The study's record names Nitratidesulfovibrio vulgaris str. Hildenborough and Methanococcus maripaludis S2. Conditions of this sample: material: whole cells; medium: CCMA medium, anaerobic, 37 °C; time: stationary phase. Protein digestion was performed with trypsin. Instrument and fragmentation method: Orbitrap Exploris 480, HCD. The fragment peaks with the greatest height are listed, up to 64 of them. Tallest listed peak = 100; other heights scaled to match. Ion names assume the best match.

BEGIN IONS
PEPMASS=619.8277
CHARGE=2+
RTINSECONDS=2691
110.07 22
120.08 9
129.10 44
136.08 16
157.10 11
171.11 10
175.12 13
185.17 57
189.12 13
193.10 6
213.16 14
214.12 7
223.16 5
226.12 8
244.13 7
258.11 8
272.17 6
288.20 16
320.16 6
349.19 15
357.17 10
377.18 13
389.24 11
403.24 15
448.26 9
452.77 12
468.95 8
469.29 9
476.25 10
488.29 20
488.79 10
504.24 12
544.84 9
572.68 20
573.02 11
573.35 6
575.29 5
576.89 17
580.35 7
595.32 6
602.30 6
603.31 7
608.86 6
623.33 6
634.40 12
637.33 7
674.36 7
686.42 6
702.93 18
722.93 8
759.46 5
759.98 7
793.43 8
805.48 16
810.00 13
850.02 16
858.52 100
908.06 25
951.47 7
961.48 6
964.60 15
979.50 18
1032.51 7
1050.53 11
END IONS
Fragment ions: 189.12 y2, 157.10 b2, 214.12 b3, 377.18 b4, 476.25 b5, 623.33 b6, 793.43 b8, 979.50 b10, 1050.53 b11, 171.11 y2-H2O, 357.17 y4-H2O, 961.48 b10-H2O, 1032.51 b11-H2O, 129.10 a2, 349.19 a4, 448.26 a5, 258.11 internal-ADA, 320.16 internal-VGY, 120.08 imm(F), 136.08 imm(Y)
Peptide call: GVGYVFGLADAVA
How sure: 99%
Molecular formula: C58H87N13O17 | Mass error: +5.3 ppm | Share of listed intensity explained: 28% | Bonds covered: 8 of 12 | Protein match: DNA-binding response regulator (DVU_2588, Q728L5) | Species: Nitratidesulfovibrio vulgaris | Precursor neutral mass: 1237.641 Da